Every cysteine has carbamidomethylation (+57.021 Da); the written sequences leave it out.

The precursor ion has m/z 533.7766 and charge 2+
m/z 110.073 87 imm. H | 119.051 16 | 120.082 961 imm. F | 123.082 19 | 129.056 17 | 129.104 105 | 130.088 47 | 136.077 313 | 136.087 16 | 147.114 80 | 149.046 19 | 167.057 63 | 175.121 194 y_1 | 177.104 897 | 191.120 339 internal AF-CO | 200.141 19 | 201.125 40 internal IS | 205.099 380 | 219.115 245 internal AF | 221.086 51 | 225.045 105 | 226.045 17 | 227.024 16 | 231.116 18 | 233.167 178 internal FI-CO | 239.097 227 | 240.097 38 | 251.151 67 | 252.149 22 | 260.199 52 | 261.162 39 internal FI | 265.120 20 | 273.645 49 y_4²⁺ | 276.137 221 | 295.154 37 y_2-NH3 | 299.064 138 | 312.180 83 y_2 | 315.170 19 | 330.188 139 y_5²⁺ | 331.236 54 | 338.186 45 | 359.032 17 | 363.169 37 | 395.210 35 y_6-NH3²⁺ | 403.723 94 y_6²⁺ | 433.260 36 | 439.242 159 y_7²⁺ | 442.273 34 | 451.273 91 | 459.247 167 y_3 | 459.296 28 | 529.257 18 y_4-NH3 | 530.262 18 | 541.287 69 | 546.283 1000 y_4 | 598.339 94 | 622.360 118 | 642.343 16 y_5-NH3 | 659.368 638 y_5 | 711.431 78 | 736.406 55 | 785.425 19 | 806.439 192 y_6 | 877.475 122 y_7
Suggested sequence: (ac)-FAFISFHR
Estimated probability: 90%
Mods: acetylation on the N-terminus; Backbone bonds with an ion: 7 of 7; Protein match: Eukaryotic translation initiation factor 3 subunit G (EIF3G, O75821); Residues: 282-289; Protein's organism: Homo sapiens; Precursor neutral mass: 1065.539 Da

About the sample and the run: The biological source of the sample is Homo sapiens. Fragmentation | HCD.